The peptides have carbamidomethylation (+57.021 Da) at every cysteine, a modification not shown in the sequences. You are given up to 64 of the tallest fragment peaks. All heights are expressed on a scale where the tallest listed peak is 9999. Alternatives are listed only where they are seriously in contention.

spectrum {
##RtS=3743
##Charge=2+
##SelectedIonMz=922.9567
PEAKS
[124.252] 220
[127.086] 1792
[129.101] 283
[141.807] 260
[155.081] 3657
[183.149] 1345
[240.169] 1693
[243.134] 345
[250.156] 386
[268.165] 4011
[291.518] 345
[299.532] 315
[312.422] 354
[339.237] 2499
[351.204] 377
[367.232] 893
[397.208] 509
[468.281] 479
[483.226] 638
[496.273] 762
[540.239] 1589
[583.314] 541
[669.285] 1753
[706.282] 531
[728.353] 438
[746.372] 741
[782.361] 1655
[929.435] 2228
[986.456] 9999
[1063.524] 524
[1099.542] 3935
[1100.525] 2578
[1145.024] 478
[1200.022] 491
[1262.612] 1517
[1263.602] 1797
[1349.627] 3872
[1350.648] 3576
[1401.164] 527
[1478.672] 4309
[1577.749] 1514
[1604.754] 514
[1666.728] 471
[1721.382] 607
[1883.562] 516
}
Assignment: GPIVESYIGFIESYRD
Match probability: 99%
Mods: none
Elemental formula: C85H125N19O27
Precursor mass error: -0.2 ppm
Intensity explained: 75%
Bond coverage: 11 of 15
Protein: Dipeptidyl peptidase 3 (DPP3, Q9NY33)
Precursor neutral mass: 1843.899 Da
Order taken from the database: G1-P2, S13-D16
Assignments:
* 127.086 = a2
* 155.081 = b2
* 240.169 = a3
* 243.134 = int IE
* 250.156 = b3-H2O
* 268.165 = b3
* 339.237 = a4
* 367.232 = b4
* 468.281 = a5
* 496.273 = b5
* 540.239 = y4
* 583.314 = b6
* 669.285 = y5
* 728.353 = b7-H2O
* 746.372 = b7
* 782.361 = y6
* 929.435 = y7
* 986.456 = y8
* 1099.542 = y9
* 1262.612 = y10
* 1349.627 = y11
* 1478.672 = y12
* 1577.749 = y13

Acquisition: Sample: Homo sapiens. The experiment used HCD for fragmentation.